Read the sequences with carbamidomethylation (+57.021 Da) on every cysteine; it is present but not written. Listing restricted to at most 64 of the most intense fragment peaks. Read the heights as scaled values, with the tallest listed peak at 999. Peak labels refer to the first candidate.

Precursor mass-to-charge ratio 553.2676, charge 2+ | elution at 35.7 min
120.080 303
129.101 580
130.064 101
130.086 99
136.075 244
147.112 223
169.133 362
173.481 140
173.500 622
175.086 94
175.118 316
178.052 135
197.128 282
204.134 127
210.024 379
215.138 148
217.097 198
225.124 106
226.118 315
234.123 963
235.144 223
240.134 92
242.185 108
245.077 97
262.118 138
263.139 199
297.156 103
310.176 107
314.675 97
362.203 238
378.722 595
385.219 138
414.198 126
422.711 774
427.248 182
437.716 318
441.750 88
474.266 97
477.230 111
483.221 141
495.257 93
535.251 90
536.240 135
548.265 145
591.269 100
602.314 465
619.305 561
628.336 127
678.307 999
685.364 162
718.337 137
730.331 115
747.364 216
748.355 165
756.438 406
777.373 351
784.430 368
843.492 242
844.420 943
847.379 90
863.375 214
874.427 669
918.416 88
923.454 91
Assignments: 234.123 a2 | 844.420 y9 | 422.711 y9^2 | 129.101 y1-H2O | 619.305 y7 | 120.080 imm. F | 362.203 y4 | 147.112 y1 | 747.364 y8 | 548.265 y6 | 483.221 PQAAN(+0.98) internal | 262.118 b2 | 414.198 y9-NH3^2 | 730.331 y8-NH3 | 477.230 y5 | 297.156 PQA internal | 130.086 y1-NH3
Top hit: NFPQAAN(+0.98)GSAK (secure, 99%)
Molecular formula: C47H72N14O17
Calculated monoisotopic mass: 1104.5200 Da
Precursor mass error: +0.6 ppm
Matched intensity: 35%
Bond coverage: 7 of 10
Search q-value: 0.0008
Protein: Acyl-protein thioesterase 2 (Lypla2, Q9WTL7)
Position in protein: 154-164

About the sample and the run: Taxonomy: Mus musculus. Enzyme: trypsin. MS2 spectra: HCD, acquired on Orbitrap Fusion Lumos.